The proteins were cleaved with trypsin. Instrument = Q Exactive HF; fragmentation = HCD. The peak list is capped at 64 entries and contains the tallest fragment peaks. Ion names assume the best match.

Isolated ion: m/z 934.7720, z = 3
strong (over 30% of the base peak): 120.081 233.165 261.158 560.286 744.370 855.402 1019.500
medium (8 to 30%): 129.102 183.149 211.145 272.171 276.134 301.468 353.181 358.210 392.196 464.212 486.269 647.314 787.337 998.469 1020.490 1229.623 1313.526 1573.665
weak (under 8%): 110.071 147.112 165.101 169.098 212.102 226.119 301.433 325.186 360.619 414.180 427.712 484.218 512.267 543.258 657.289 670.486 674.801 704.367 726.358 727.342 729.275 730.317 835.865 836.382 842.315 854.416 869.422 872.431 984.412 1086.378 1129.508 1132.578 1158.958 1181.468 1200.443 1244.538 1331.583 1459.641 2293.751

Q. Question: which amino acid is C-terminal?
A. Residue: lysine (K).

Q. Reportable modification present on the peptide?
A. No reportable modification.

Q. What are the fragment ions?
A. 147.11: y1, 392.20: y3, 560.29: y5, 647.31: y6, 744.37: y7, 872.43: y8, 1019.50: y9, 1132.58: y10, 1229.62: y11, 261.16: b2, 869.42: b7, 998.47: b8, 1129.51: b9, 1244.54: b10, 1331.58: b11, 1459.64: b12, 730.32: b12²⁺, 1573.67: b13, 787.34: b13²⁺, 835.87: b14²⁺, 129.10: y1-H2O, 543.26: y5-NH3, 726.36: y7-H2O, 727.34: y7-NH3, 854.42: y8-H2O, 855.40: y8-NH3, 427.71: y8-H2O²⁺, 657.29: b11-H2O²⁺, 233.17: a2, 169.10: int. PA, 183.15: int. PL-CO, 211.15: int. PL, 212.10: int. NP, 226.12: int. QP, 276.13: int. FQ, 325.19: int. NPL, 353.18: int. PSPA, 358.21: int. PLF, 414.18: int. PAMN, 484.22: int. PSPAM, 486.27: int. PLFQ, 110.07: Imm-H, 120.08: Imm-F

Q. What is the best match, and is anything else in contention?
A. FIIDGWHEMDSQNPLFQPSPAMNK, probability 98%

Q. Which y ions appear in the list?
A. y1, y3, y5, y6, y7, y8, y9, y10 and y11.